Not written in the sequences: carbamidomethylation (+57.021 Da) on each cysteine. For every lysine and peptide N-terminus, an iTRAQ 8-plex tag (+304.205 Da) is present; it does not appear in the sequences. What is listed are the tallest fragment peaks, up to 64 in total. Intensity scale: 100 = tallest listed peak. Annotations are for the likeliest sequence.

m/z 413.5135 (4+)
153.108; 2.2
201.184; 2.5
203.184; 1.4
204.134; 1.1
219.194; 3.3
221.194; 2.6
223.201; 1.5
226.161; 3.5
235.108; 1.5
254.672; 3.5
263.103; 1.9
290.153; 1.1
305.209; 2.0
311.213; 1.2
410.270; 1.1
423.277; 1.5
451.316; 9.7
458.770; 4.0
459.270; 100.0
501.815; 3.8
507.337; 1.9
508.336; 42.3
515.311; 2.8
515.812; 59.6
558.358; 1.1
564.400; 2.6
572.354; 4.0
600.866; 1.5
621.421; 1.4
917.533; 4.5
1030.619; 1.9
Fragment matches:
451.316 → y1
226.161 → y1^2+
508.336 → y2
254.672 → y2^2+
621.421 → y3
311.213 → y3^2+
917.533 → b5
459.270 → b5^2+
1030.619 → b6
515.812 → b6^2+
572.354 → b7^2+
600.866 → b8^2+
305.209 → tag ion
First choice: VRELDLLGK
ID confidence: secure
PTMs: only the fixed ones | Elemental formula: C60[13C]14H131N19[15N]2O20 | Theoretical neutral mass: 1650.0290 Da | Mass error: -2.5 ppm | Matched intensity: 86% | Bond coverage: 4 of 8 | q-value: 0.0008 | Protein: Uncharacterized protein (PTTT1_LOCUS25444, A0A8J9X4F5) | Protein positions: 7-15 | Taxon: Phaeodactylum tricornutum | Residues whose order the peaks leave open: V1-D5

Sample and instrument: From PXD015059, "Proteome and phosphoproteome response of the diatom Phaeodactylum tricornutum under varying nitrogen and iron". The analysed material came from Phaeodactylum tricornutum. The sample: material: cells. The digesting enzyme was trypsin. MS used: LTQ Orbitrap Velos.